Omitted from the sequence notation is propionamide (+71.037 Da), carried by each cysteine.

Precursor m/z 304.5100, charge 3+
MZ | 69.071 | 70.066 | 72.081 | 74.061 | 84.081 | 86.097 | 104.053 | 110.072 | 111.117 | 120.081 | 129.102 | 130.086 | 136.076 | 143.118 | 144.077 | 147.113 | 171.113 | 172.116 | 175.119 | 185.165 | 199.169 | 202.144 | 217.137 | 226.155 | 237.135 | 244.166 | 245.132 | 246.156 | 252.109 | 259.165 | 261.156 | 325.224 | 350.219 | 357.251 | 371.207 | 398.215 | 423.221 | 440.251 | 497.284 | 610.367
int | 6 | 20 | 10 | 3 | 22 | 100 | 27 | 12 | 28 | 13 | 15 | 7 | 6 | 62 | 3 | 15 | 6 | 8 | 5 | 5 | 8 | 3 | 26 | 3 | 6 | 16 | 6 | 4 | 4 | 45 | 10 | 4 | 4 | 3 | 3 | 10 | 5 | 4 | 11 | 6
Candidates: {"GLMLVHNK": "near certain"}
Error: +2.5 ppm; Matched intensity: 66%; Cleavages seen: 6 of 7; Source protein: Glucosamine-6-phosphate deaminase 1 (GNPDA1, P46926); Organism: Homo sapiens; Neutral mass: 910.508 Da
Marked peaks: 86.097 immonium L/I, 143.118 a2, 104.053 immonium M, 217.137 int. LM-28, 84.081 immonium K-17, 147.113 y1, 129.102 y1-18, 110.072 immonium H, 497.284 y4, 261.156 y2, 398.215 y3, 72.081 immonium V, 130.086 y1-17, 610.367 y5, 237.135 int. VH, 171.113 b2, 245.132 int. LM, 252.109 int. HN, 350.219 int. LVH, 74.061 y1^2, 371.207 y6^2

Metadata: The sample is from Homo sapiens. Sample conditions: material: anti-Flag immunoprecipitate from whole-cell lysate; extract: Flag affinity pull-down, SDS-PAGE gel bands. The peptides result from digestion with trypsin. Which instrument and fragmentation? Q Exactive HF and HCD.